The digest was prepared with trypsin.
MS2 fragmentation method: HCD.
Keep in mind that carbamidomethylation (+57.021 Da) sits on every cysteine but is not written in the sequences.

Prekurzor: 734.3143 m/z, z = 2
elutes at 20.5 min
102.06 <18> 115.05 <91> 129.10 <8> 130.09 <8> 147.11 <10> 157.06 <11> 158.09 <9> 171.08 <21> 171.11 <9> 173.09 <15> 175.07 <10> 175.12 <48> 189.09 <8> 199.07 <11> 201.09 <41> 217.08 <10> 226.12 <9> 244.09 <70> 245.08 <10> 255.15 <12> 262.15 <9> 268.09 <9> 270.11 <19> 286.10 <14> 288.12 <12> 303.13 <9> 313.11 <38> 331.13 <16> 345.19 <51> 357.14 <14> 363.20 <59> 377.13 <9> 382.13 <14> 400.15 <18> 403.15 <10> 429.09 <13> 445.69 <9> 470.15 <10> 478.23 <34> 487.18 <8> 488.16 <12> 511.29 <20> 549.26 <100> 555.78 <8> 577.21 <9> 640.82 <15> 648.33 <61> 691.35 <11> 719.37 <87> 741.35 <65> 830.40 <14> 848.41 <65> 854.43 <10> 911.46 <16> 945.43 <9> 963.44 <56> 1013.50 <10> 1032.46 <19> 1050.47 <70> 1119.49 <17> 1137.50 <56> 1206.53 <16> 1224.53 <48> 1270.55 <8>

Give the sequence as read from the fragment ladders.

The precursor m/z of 734.3143 at charge 2+ translates to a neutral mass of 1466.614 Da.

Series: y; read from: C-terminus; start: water plus a proton (19.018):
y1 175.12: +156.10 = R
y2 262.15: +87.03 = S
y3 363.20: +101.05 = T
y4 478.23: +115.03 = D
y5 549.26: +71.03 = A
y6 648.33: +99.07 = V
y7 719.37: +71.04 = A
y8 848.41: +129.04 = E
y9 963.44: +115.03 = D
y10 1050.47: +87.03 = S
y11 1137.50: +87.03 = S
y12 1224.53: +87.03 = S
From the final y ion to the full peptide (MH+): 243.09 = a gap that may be D + Q, or E + N, or G + W (this step gives no order)

b ladder as read from the N-terminus, with a proton (1.007) as the base:
b? 115.05: +114.04 = a gap consistent with N, or G + G
b? 244.09: +129.04 = E
b? 331.13: +87.04 = S

Sequence with mass gaps: (114.04 Da)ESSSDEAVADTSR.

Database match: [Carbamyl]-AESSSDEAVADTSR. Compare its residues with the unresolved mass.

114.04: [Carbamyl]-A, 114.043 by calculation
Total: 1466.612 Da calculated, 1466.614 Da from the precursor.

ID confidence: 99%
Matched peaks:
175.12	y1
262.15	y2
363.20	y3
478.23	y4
549.26	y5
648.33	y6
719.37	y7
848.41	y8
963.44	y9
1050.47	y10
1137.50	y11
1224.53	y12
115.05	b1
244.09	b2
331.13	b3
158.09	y1-NH3
345.19	y3-H2O
830.40	y8-H2O
945.43	y9-H2O
1032.46	y10-H2O
1119.49	y11-H2O
1206.53	y12-H2O
313.11	b3-H2O
400.15	b4-H2O
487.18	b5-H2O
303.13	a3
157.06	internal SS-H2O
171.08	internal TS-H2O
171.11	internal AV
173.09	internal EA-CO
175.07	internal SS
189.09	internal TS
199.07	internal ES-H2O
201.09	internal EA
217.08	internal ES
245.08	internal DE
270.11	internal ADT-H2O
288.12	internal ADT
377.13	internal SSSD
403.15	internal SDEA
102.06	Imm-E